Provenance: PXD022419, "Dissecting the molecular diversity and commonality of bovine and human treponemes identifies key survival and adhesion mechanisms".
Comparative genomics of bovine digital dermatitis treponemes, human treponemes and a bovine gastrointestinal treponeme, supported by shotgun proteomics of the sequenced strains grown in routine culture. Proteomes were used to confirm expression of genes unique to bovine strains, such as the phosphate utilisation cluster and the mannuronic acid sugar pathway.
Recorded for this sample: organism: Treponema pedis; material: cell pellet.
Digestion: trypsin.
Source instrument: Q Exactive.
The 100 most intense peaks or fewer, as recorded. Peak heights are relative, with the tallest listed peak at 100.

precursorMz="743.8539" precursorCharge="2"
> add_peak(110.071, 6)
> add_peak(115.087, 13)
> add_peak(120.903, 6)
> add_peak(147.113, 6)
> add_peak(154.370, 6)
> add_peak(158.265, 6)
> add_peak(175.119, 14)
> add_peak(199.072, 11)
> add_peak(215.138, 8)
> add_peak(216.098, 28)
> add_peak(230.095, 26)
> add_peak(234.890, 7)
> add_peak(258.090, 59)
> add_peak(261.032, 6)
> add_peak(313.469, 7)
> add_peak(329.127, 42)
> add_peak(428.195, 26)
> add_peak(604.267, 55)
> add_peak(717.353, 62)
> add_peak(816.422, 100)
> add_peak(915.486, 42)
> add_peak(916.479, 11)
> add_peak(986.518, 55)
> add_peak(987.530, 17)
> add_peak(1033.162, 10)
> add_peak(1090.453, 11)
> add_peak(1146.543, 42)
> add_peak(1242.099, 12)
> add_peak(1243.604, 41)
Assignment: NEPC[Carbamidomethyl]AVVLGNEER
Probability: 0.99
Elemental formula: C60H99N19O23S
Share of listed intensity explained: 80%
Bonds covered: 8 of 12
Precursor neutral mass: 1485.693 Da
Labelled peaks: y1 +R (175.12); y5 (604.27); y6 +L (717.35); y7 +V (816.42); y8 +V (915.49); y9 +A (986.52); y10 +C[Carbamidomethyl] (1146.54); y11 +P (1243.60); a2 (216.10); internal PC[Carbamidomethyl]-CO (230.10); internal PC[Carbamidomethyl] (258.09); internal PC[Carbamidomethyl]A (329.13); internal PC[Carbamidomethyl]AV (428.20)